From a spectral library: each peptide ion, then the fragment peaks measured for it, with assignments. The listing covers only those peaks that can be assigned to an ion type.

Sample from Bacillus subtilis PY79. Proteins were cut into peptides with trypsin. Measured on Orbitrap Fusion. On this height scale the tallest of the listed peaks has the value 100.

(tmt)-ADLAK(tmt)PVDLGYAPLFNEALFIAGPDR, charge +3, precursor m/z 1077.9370
120.08(5) "immonium F"
175.12(14) "y1"
183.15(7) "internal-PL-CO"
211.14(6) "internal-PL"
230.17(42) "tag ion"
416.24(25) "b2"
444.22(6) "y4"
515.26(7) "y5"
529.32(9) "b3"
600.36(14) "b4"
628.34(6) "y6"
775.41(10) "y7"
888.50(9) "y8"
929.62(12) "a5"
957.62(47) "b5"
959.53(15) "y9"
1088.57(6) "y10"
1125.75(6) "a7"
1153.73(10) "b7"
1202.62(7) "y11"
1268.77(100) "b8"
1349.69(13) "y12"
1381.85(16) "b9"
1438.87(52) "b10"
1462.78(5) "y13"
1559.83(19) "y14"
1573.94(44) "a11"
1601.94(27) "b11"
1630.86(5) "y15"
1672.97(34) "b12"
Confidence in the match: firm

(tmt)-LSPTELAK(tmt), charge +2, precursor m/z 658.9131
230.17(100) "tag ion"
315.26(20) "a1"
343.26(26) "b1"
376.28(51) "y1"
402.29(4) "a2"
430.29(21) "b2"
447.31(19) "y2"
560.40(17) "y3"
689.44(6) "y4"
729.43(7) "a5"
757.43(18) "b5"
790.49(5) "y5"
870.52(8) "b6"
887.54(31) "y6"
941.56(6) "b7"
974.58(26) "y7"
Confidence in the match: firm